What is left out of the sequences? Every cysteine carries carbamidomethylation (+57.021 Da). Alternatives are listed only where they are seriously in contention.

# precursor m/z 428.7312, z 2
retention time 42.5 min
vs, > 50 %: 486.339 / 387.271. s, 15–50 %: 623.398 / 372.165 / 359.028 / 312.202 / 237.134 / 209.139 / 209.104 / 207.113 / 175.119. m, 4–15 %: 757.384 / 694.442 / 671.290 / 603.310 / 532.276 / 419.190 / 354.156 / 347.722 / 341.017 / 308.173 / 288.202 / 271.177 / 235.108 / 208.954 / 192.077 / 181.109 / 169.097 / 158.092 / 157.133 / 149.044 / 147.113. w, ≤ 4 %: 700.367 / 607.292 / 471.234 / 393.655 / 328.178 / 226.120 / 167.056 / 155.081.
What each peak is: 175.12 y1, 419.19 y3, 532.28 y4, 603.31 y5, 700.37 y6, 757.38 y7, 158.09 y1-NH3
Peptide: VGPAIEDR
Confidence: 0.90
Modifications: none
Formula: C36H61N11O13
Theoretical neutral mass: 855.4450 Da
Error: +3.3 ppm
Share of listed intensity explained: 15%
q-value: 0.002
Organism: Rattus norvegicus
Order taken from the database: E6-D7
Further peaks fit a co-eluting peptide: YAHVVLR, charge 2, m/z 429.26; its peaks: 235.11 b2, 288.20 y2, 372.17 b3, 387.27 y3, 471.23 b4, 486.34 y4, 623.40 y5, 694.44 y6

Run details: Species: Rattus norvegicus. Sample conditions: strain: Sprague-Dawley; material: liver; treatment: none (standard diet alone); dose: 0 mg/kg body weight; medium: standard diet; time: 12 weeks. Proteins were subjected to digestion with trypsin. How were the spectra acquired? On Q Exactive, using HCD.